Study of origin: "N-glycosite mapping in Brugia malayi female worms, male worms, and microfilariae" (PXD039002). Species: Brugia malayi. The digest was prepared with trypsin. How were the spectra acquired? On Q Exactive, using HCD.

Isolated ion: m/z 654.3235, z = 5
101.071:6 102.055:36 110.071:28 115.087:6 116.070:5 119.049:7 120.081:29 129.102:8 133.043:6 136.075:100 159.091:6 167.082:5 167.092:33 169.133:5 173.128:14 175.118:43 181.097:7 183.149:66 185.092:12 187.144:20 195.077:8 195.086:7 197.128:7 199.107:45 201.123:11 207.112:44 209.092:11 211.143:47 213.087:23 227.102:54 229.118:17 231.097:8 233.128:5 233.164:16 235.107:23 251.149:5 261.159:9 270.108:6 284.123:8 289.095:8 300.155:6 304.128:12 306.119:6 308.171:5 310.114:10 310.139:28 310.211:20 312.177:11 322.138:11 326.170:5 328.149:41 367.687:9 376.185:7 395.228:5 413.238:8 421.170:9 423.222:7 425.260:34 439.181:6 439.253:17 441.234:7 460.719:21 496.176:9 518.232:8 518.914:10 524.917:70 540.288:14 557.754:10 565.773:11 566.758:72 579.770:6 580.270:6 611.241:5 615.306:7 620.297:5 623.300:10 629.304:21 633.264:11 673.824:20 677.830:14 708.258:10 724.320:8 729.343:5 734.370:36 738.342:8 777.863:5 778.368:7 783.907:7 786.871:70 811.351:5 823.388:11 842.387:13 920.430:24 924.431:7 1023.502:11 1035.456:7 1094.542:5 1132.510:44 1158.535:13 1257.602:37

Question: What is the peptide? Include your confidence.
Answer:
* YASIC(+57.02)QQHGLVPIVEPETLPDGEH(+57.02)DLHR, probability 0.90

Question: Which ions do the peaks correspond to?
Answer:
ion	m/z
imm Q	101.07
imm E	102.06
imm H	110.07
imm C(cam)	133.04
imm Y	136.08
internal HG-CO	167.09
internal VP-CO	169.13
internal SI-CO	173.13
y1	175.12
internal PI-CO	183.15
internal PD-CO	185.09
internal HG	195.09
internal VP	197.13
internal EP-CO	199.11
internal SI	201.12
a2	207.11
internal EP-H2O	209.09
internal PI	211.14
internal PD	213.09
internal EP	227.10
internal VE	229.12
internal ET	231.10
b2	235.11
internal LH	251.15
internal PDG	270.11
internal C(+57.02)Q	289.10
b3-H2O	304.13
internal HGL	308.17
internal H(+57.02)D	310.11
internal PET-H2O	310.14
internal LVP	310.21
y2	312.18
b3	322.14
internal VEP	326.17
internal PET	328.15
y5²⁺	367.69
y3	425.26
internal PIVE	439.25
internal PETL	441.23
y7²⁺	460.72
internal DGEH(+57.02)	496.18
y8²⁺	518.23
y13³⁺	524.92
y4	540.29
y9-H2O²⁺	557.75
y9²⁺	566.76
b10²⁺	579.77
b10²⁺ iso1	580.27
b11-H2O²⁺	620.30
y10²⁺	623.30
b11²⁺	629.30
y11²⁺	673.82
b12²⁺	677.83
internal PDGEH(+57.02)D	708.26
y12-H2O²⁺	729.34
y5	734.37
y12²⁺	738.34
y13-H2O²⁺	777.86
y13-H2O²⁺ iso1	778.37
b14²⁺	783.91
y13²⁺	786.87
y14-H2O²⁺	842.39
y7	920.43
y8	1035.46
y9	1132.51
b10	1158.54
b11	1257.60